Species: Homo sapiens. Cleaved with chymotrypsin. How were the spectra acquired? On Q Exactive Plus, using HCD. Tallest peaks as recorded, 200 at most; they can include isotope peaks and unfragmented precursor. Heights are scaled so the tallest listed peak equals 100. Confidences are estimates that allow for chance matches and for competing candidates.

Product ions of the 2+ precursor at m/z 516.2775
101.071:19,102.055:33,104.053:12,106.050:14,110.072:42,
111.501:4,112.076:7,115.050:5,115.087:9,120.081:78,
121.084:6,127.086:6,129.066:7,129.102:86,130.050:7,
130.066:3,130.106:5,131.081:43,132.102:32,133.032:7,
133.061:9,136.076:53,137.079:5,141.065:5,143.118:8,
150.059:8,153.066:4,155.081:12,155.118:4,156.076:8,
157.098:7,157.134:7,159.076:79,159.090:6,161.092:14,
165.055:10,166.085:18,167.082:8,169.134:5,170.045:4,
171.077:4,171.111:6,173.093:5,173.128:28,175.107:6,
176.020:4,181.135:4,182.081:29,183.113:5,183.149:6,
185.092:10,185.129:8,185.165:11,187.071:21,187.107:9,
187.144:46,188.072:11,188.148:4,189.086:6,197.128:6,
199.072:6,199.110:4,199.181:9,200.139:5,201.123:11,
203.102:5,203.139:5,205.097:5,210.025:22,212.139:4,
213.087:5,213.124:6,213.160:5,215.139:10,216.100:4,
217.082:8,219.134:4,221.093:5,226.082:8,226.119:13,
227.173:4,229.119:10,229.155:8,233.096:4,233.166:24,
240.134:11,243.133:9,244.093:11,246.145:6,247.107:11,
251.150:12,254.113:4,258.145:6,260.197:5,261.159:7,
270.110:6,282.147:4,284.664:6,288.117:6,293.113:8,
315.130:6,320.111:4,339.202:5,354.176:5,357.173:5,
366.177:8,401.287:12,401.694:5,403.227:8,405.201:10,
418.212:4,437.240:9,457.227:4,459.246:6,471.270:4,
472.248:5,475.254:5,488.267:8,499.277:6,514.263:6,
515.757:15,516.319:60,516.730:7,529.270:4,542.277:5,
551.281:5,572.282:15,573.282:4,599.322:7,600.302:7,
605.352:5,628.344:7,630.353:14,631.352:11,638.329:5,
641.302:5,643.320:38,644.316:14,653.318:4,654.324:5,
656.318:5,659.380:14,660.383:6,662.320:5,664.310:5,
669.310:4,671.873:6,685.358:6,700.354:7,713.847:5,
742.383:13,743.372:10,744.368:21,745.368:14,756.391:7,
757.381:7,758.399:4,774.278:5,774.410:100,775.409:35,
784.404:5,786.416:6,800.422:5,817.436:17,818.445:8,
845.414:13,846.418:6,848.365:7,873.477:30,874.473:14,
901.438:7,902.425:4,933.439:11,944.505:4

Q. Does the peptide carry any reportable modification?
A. Modifications to report: none.

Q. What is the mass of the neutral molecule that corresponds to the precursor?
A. 1030.540 Da [(m/z − 1.00728) × 2].

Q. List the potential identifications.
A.
* SAVDGRTVNL | 0.98

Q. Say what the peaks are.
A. a2 at 131.08 | y1 at 132.10 | b2-18 at 141.07 | b2 at 159.08 | y2-17 at 229.12 | b3-18 at 240.13 | y2 at 246.15 | b3 at 258.15 | y8^2+ at 437.24 | int(RTVN) at 471.27 | y6 at 659.38 | y6 M+1 at 660.38 | y7-18 at 756.39 | y7-17 at 757.38 | y7 at 774.41 | y7 M+1 at 775.41 | b8 at 786.42 | y8 at 873.48 | y8 M+1 at 874.47 | y9 at 944.51

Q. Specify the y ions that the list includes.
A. y1, y2, y6, y7, y8 and y9.

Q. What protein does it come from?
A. Rho-related GTP-binding protein RhoG (RHOG, P84095), residues 44 to 53.